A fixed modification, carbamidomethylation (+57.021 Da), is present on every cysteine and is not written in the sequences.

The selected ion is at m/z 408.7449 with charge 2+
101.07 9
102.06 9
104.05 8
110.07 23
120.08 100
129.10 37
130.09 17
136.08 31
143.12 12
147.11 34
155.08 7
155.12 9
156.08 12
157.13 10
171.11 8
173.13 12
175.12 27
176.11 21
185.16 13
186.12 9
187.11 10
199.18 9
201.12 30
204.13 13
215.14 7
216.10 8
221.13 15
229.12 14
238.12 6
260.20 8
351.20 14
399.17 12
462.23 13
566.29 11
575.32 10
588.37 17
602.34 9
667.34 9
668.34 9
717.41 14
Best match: VEAVASIK
Chance of being right: 0.98
Precursor error: -0.0 ppm | Intensity explained: 28% | Bonds covered: 4 of 7
Labelled peaks: 102.06 (immonium E); 129.10 (y1-H2O); 130.09 (y1-NH3); 147.11 (y1); 201.12 (a2); 229.12 (b2); 260.20 (y2); 588.37 (y6); 717.41 (y7)

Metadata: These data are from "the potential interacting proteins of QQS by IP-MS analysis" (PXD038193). The specimen is from Arabidopsis thaliana. The sample: material: anthers; time: flower stage 12-15; genotype: QQS overexpression (35S:QQS-Flag); extract: anti-FLAG immunoprecipitation. Proteins were subjected to digestion with trypsin. Tandem mass spectra were obtained on LTQ by means of HCD fragmentation.